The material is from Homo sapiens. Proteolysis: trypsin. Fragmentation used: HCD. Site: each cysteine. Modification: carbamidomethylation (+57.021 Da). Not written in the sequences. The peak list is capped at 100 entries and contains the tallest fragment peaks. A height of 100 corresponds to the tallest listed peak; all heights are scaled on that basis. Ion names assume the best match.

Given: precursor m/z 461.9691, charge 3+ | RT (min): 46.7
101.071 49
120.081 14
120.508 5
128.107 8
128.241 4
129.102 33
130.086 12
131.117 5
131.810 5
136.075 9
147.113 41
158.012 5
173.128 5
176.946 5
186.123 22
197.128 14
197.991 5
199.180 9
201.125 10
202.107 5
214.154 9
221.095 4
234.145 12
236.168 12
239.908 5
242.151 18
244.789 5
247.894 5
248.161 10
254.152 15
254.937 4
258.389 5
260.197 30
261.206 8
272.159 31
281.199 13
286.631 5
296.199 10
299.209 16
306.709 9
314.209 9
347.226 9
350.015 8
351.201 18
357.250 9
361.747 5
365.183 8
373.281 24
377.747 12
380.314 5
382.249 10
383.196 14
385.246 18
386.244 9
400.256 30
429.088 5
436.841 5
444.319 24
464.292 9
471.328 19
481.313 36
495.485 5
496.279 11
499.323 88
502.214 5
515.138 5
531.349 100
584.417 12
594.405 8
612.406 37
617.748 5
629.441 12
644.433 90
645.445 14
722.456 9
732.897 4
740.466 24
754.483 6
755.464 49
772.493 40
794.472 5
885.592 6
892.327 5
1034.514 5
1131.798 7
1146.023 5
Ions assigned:
147.113 → y1
260.197 → y2
373.281 → y3
444.319 → y4
531.349 → y5
644.433 → y6
772.493 → y7
186.123 → b2
299.209 → b3
400.256 → b4
499.323 → b5
612.406 → b6
306.709 → b6 2+
740.466 → b7
129.102 → y1-H2O
130.086 → y1-NH3
314.209 → y6-NH3 2+
754.483 → y7-H2O
755.464 → y7-NH3
377.747 → y7-H2O 2+
281.199 → b3-H2O
382.249 → b4-H2O
481.313 → b5-H2O
722.456 → b7-H2O
471.328 → a5
584.417 → a6
173.128 → internal TV-CO
201.125 → internal TV
214.154 → internal LQ-CO
242.151 → internal LQ
254.152 → internal LSA-H2O
272.159 → internal LSA
385.246 → internal LSAL
101.071 → immonium Q
Match: GKITVLQLSALLK
Reliability: 0.99
Mods: none | Chemical formula: C64H118N16O17 | Calculated monoisotopic mass: 1382.8861 Da | Cleavages seen: 11 of 12 | Species: Homo sapiens | Neutral mass: 1382.885 Da | Order taken from the database: G1-K2